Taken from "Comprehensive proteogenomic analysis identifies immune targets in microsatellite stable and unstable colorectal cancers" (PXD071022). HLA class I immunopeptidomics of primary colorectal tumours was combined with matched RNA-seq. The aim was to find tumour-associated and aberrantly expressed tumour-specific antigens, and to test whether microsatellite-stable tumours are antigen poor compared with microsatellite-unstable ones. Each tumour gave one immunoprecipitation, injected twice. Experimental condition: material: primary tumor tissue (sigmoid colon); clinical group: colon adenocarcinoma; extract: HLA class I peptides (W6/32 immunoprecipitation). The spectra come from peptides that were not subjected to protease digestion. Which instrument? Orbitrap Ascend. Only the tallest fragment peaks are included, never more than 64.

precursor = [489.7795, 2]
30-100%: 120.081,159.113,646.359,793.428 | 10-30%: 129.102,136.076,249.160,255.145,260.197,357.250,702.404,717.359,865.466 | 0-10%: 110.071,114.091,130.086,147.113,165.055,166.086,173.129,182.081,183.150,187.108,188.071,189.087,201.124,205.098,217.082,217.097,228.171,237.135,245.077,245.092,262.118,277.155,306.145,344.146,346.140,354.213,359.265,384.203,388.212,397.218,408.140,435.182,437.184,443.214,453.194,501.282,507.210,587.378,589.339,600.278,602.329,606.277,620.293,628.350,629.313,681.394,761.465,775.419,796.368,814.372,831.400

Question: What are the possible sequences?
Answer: IYDEVVKL (prob. 95%)

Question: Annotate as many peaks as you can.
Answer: 114.091 = y(1)-H2O+; 136.076 = Y immonium; 249.160 = a(2)+; 260.197 = y(2)+; 277.155 = b(2)+; 359.265 = y(3)+; 587.378 = y(5)+; 620.293 = b(5)+; 702.404 = y(6)+; 865.466 = y(7)+

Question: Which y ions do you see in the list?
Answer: y2, y3, y5, y6 and y7.

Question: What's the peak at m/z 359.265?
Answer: m/z 359.265 is labelled y(3)+, which refers to the last 3 residues (VKL), charge 1+.